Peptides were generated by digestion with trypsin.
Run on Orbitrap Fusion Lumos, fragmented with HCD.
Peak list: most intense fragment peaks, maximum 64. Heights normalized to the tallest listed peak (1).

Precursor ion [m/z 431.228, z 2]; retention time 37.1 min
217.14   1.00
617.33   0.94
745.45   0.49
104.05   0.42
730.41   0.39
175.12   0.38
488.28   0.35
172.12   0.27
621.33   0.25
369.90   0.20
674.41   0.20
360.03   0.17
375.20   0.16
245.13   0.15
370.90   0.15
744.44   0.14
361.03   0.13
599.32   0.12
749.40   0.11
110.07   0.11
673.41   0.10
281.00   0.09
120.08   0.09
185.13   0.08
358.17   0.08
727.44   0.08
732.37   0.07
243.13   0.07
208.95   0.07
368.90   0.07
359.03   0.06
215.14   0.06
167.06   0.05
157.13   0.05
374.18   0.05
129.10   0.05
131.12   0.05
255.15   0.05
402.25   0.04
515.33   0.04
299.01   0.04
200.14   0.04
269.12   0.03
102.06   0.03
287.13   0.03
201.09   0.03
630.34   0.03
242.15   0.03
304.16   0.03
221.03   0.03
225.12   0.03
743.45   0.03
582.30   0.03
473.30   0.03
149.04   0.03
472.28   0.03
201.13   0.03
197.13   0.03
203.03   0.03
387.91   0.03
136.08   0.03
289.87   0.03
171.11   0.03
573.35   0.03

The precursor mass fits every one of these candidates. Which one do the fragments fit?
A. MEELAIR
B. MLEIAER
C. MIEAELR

B. The b and y ion matches total 2 for A, 8 for B and 6 for C.

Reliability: 99%
Peak assignments: {"a2": 217.14, "y5": 617.33, "immonium M": 104.05, "y6": 730.41, "y1": 175.12, "y4": 488.28, "y3": 375.20, "b2": 245.13, "y5-18": 599.32, "int IA": 185.13, "y3-17": 358.17, "int LE": 243.13, "int LE-28": 215.14, "int IA-28": 157.13, "b3": 374.18, "immonium E": 102.06, "y2-17": 287.13, "int AE": 201.09, "y2": 304.16, "int LE-18": 225.12}